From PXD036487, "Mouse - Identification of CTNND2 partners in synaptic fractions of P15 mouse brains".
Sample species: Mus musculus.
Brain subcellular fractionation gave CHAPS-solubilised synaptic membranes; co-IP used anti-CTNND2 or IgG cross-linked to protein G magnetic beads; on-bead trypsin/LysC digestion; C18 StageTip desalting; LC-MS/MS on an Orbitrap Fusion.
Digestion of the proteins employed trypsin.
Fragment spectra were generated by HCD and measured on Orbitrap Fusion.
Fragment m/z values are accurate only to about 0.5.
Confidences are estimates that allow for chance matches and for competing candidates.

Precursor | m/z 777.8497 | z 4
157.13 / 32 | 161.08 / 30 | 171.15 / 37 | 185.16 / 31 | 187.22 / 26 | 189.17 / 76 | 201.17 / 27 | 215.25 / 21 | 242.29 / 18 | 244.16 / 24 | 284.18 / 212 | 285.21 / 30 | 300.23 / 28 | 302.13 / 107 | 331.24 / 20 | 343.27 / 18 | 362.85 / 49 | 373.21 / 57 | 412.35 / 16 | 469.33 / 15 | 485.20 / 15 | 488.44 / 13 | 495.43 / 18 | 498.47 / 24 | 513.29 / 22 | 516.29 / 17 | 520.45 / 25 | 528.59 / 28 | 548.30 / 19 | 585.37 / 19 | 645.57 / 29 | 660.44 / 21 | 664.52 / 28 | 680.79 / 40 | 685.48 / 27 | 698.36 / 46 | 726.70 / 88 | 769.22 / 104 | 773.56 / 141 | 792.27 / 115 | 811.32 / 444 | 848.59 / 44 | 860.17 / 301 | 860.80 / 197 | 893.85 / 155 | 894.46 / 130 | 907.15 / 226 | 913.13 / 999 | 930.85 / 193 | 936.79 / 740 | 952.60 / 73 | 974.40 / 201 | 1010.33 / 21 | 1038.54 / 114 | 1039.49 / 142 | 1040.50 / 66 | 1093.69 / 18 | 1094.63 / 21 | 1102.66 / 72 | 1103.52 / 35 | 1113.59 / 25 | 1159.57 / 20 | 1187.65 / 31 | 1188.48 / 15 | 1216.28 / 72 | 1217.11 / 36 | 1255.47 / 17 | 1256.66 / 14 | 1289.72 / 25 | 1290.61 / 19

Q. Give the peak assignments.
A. 362.85 = y5^2+, 952.60 = y15^2+, 1038.54 = y17^2+, 1102.66 = y18^2+, 1216.28 = y21^2+, 811.32 = y21^3+, 1289.72 = y22^2+, 860.17 = y22^3+, 893.85 = y23^3+, 913.13 = y24^3+, 936.79 = y25^3+, 974.40 = y26^3+, 189.17 = b2, 302.13 = b3, 373.21 = b4, 157.13 = y1-H2O, 171.15 = b2-H2O, 284.18 = b3-H2O, 513.29 = b6-H2O, 660.44 = b7-H2O, 698.36 = b15-H2O^2+, 161.08 = a2, 792.27 = b9 or y20^3+, 907.15 = y24-H2O^3+ or y24-NH3^3+, 773.56 = p-H2O^4+

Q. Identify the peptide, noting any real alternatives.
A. STLAGTFGGLQGDHAHEMENSEDTYERR
Probability: 0.99

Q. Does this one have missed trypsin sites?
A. Missed sites: 1, after R27.

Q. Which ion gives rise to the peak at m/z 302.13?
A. The annotation at m/z 302.13 is b3, which stands for the first 3 residues (STL), charge 1+.

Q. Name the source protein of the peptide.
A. GTP-binding protein REM 2 (Rem2, Q8VEL9), residues 129 to 156.

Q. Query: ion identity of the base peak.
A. You are looking at y24^3+ at m/z 913.13, which corresponds to the last 24 residues (GTFGGLQGDHAHEMENSEDTYERR), charge 3+.